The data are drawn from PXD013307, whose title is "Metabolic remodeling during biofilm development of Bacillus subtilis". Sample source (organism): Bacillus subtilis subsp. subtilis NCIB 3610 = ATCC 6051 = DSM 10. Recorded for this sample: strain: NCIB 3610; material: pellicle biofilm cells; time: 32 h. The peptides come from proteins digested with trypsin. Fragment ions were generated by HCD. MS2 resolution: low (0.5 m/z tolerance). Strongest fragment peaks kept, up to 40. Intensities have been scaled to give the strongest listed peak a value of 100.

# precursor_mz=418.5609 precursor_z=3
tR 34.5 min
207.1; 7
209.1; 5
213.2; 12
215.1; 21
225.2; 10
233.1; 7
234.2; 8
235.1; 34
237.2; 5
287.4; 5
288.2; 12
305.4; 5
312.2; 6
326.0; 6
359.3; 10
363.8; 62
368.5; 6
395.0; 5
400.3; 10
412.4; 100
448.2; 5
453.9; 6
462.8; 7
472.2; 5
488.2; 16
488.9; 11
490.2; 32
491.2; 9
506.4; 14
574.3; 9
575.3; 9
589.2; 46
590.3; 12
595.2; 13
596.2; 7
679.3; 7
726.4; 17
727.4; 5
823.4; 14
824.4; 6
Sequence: ELSTPHVMALR
Confidence: 0.99
Molecular formula: C54H92N16O16S
Intensity explained: 67%
Cleavages seen: 8 of 10
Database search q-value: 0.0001
From protein: Calcium-transporting ATPase (yloB, O34431)
Protein's organism: Bacillus subtilis
Identified fragments: 288.2 = y2+ +LR, 359.3 = y3+ +A, 490.2 = y4+ +M, 589.2 = y5+ +V, 726.4 = y6+ +H, 363.8 = y6++, 823.4 = y7+ +P, 412.4 = y7++, 462.8 = y8++ +T, 506.4 = y9++ +S, 448.2 = b8++, 472.2 = y4-H2O+, 225.2 = b2-H2O+, 312.2 = b3-H2O+, 215.1 = a2+, 491.2 = y4+ M+1, 590.3 = y5+ M+1, 727.4 = y6+ M+1, 824.4 = y7+ M+1